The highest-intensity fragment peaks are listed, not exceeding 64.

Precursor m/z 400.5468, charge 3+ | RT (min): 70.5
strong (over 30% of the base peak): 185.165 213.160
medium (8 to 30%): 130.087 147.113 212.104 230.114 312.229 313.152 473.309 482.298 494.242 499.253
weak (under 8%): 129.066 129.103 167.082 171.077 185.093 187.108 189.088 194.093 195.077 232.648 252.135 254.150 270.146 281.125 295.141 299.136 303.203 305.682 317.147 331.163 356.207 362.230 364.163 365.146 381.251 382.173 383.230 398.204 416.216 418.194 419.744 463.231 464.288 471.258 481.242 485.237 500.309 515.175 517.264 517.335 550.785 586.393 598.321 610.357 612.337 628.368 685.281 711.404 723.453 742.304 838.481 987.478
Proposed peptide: VIC(+45.99)DHLGLGVK, very strong, 99%
Theoretical neutral mass: 1198.6202 Da | Mass error: -1.4 ppm | Explained intensity: 51% | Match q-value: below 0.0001 | Species: Arabidopsis thaliana
Annotation: 147.113 y1, 303.203 y3, 473.309 y5, 586.393 y6, 723.453 y7, 362.230 y7++, 838.481 y8, 419.744 y8++, 987.478 y9, 494.242 y9++, 550.785 y10++, 213.160 b2, 129.103 y1-H2O, 130.087 y1-NH3, 485.237 y9-H2O++, 185.165 a2, 515.175 internal IC(+45.99)DH

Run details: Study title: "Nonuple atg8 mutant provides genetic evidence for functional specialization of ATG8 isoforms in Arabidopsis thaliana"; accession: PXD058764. The sample was prepared from Arabidopsis thaliana. Digestion: trypsin. Spectra were recorded on Orbitrap Exploris 480 using HCD fragmentation.